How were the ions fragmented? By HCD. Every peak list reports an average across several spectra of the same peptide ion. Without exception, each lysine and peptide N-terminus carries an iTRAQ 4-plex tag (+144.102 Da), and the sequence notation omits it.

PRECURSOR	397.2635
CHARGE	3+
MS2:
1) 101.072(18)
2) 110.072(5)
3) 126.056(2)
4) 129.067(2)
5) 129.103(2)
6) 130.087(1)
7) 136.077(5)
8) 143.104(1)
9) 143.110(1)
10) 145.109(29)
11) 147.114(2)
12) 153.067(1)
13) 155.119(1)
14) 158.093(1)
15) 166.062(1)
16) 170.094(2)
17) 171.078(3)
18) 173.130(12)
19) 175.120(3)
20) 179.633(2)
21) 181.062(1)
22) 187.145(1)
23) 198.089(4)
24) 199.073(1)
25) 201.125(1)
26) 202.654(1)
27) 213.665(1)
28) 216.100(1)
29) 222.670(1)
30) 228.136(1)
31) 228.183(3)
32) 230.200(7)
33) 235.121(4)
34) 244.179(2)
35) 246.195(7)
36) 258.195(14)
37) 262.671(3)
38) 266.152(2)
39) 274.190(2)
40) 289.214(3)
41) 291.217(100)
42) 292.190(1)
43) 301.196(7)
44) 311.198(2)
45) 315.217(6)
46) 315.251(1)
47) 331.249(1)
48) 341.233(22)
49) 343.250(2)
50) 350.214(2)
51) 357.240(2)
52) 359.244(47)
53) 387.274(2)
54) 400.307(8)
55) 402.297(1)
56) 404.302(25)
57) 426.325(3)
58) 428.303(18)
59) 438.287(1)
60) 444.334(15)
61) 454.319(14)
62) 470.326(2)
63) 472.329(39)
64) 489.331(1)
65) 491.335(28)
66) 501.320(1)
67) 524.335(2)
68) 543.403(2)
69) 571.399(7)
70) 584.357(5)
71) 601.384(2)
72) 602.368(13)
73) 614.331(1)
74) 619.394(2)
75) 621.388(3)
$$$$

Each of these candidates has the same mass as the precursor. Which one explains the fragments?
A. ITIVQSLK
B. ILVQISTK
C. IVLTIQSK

(A)
Matched b and y ions by option: 9 for A, 2 for B and 4 for C.

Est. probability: 99%
Fragment assignments:
101.072  Q immonium
145.109  whole tag
173.130  int. SL-28
198.089  int. QS-18
201.125  int. SL
202.654  y2^2+
216.100  int. QS
228.136  int. VQ
230.200  a1
258.195  b1
274.190  y1-17
291.217  y1
301.196  y4-18^2+
331.249  a2
341.233  b2-18
359.244  b2
387.274  y2-17
404.302  y2
444.334  a3
454.319  b3-18
472.329  b3
491.335  y3
543.403  a4
571.399  b4
601.384  y4-18
602.368  y4-17
619.394  y4